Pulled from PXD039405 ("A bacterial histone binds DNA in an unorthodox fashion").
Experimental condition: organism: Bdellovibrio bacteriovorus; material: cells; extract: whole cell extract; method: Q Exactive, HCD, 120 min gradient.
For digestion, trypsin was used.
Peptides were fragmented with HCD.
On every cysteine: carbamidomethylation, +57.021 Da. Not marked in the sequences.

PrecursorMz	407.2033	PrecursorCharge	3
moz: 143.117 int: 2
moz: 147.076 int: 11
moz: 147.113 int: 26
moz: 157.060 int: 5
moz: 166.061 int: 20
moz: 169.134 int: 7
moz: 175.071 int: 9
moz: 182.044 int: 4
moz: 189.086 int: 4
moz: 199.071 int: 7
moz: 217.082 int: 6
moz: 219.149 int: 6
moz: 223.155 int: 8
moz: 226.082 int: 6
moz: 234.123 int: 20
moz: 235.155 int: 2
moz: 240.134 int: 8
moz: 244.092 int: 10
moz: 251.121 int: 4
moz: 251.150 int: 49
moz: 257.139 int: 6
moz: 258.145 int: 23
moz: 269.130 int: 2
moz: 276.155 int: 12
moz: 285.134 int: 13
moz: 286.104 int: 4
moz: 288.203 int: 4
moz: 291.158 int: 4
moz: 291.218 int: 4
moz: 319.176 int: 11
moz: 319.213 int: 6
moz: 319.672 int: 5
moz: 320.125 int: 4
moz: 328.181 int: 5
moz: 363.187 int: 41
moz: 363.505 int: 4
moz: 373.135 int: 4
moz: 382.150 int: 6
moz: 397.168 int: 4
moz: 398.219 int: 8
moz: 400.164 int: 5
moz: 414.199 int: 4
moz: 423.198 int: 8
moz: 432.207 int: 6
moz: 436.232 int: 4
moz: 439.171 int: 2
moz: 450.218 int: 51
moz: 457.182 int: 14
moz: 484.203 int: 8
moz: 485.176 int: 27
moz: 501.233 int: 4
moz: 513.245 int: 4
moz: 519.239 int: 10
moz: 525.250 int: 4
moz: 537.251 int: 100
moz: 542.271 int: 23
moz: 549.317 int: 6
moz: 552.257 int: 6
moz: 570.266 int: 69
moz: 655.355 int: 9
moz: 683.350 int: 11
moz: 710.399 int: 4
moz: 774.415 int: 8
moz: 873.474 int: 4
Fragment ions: [(147.076, "internal SS-CO"), (147.113, "y1"), (157.060, "internal SS-H2O"), (175.071, "internal SS"), (189.086, "internal SE-CO"), (199.071, "internal SE-H2O"), (217.082, "internal SE"), (223.155, "a2"), (251.150, "b2"), (257.139, "internal HF-CO"), (258.145, "y2-H2O"), (269.130, "y5(2+)"), (276.155, "y2"), (285.134, "internal HF"), (320.125, "internal FDG"), (363.187, "y3"), (398.219, "b3"), (400.164, "internal HFD"), (432.207, "y4-H2O"), (450.218, "y4"), (457.182, "internal HFDG"), (513.245, "b4"), (519.239, "y5-H2O"), (537.251, "y5"), (542.271, "a5"), (552.257, "b5-H2O"), (570.266, "b5"), (655.355, "a6"), (683.350, "b6")]
Possible peptides:
- IHFDGLSSSEK 99%
Modifications: none
Share of listed intensity explained: 70%
Source protein: PilZ domain-containing protein (B9G79_06625, A0A1Z3N715)